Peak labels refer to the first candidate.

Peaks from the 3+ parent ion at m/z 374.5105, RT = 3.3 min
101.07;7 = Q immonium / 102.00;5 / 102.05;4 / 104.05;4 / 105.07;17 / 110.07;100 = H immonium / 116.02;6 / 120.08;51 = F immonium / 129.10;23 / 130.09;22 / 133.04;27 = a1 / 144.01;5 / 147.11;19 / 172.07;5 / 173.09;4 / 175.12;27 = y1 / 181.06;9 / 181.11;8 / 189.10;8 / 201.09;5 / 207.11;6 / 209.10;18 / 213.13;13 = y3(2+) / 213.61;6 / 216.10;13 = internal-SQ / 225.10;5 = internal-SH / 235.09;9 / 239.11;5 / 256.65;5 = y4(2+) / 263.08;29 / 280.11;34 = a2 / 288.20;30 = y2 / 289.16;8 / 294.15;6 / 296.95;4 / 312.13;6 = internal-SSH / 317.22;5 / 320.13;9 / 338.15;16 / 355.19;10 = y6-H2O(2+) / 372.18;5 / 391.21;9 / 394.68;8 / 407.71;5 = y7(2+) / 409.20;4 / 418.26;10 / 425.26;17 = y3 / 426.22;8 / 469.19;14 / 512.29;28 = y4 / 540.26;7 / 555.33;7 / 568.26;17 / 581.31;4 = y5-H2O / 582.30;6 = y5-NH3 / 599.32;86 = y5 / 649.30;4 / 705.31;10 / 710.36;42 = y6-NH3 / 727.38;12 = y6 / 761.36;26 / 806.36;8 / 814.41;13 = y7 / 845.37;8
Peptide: C[Carbamidomethyl]FSQSSHLR - very high
Modifications: carbamidomethylation on C1 | Elemental formula: C46H72N16O15S | Monoisotopic mass: 1120.5084 Da | Share of listed intensity explained: 57% | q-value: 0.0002 | Precursor neutral mass: 1120.510 Da | Order taken from the database: C1-F2

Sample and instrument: The sample was digested using trypsin. Data acquired on Orbitrap Fusion Lumos.